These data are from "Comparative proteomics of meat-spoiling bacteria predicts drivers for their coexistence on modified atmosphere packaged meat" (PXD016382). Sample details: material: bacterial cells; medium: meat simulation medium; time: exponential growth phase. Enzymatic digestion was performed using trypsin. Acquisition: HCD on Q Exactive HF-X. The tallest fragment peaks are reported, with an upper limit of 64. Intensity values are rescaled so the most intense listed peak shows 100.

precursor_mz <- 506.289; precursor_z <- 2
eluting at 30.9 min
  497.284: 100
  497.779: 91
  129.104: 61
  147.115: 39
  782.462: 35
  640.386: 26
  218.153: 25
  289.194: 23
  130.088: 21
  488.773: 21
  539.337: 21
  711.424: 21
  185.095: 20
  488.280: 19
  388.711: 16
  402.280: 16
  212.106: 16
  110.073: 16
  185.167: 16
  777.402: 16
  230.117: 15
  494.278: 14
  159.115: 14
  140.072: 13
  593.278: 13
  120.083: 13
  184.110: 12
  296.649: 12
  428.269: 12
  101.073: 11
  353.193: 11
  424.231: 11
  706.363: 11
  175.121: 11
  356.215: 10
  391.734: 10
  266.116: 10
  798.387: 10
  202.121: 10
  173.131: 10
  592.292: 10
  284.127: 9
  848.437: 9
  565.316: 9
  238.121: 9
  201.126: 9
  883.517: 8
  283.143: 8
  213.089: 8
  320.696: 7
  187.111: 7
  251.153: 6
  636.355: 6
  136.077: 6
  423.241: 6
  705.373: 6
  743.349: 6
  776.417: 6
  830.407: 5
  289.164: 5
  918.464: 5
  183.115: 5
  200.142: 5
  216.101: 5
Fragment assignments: 497.284 p-18(2+), 497.779 p-17(2+), 129.104 y1-18, 147.115 y1, 782.462 y8, 640.386 y6, 218.153 y2, 289.194 y3, 130.088 y1-17, 539.337 y5, 711.424 y7, 388.711 b8-18(2+), 402.280 y4, 212.106 b2-18, 110.073 imm H, 777.402 b8-17, 230.117 b2, 593.278 b6-17, 296.649 b6-18(2+), 101.073 a1, 353.193 b7-18(2+), 424.231 b9-18(2+), 706.363 b7-17, 356.215 y7(2+), 391.734 y8(2+), 202.121 a2, 592.292 b6-18, 284.127 b3-17, 848.437 b9-17, 201.126 y2-17, 883.517 y9, 283.143 b3-18, 213.089 b2-17, 320.696 y6(2+), 251.153 int HL, 423.241 int ATHL, 705.373 b7-18, 776.417 b8-18, 200.142 y2-18
Putative peptide: QTAATHLAAK (prob. 99%)
Calculated monoisotopic mass: 1010.5509 Da | Share of listed intensity explained: 74% | Measured neutral mass: 1010.563 Da | Termini: one end was not made by the enzyme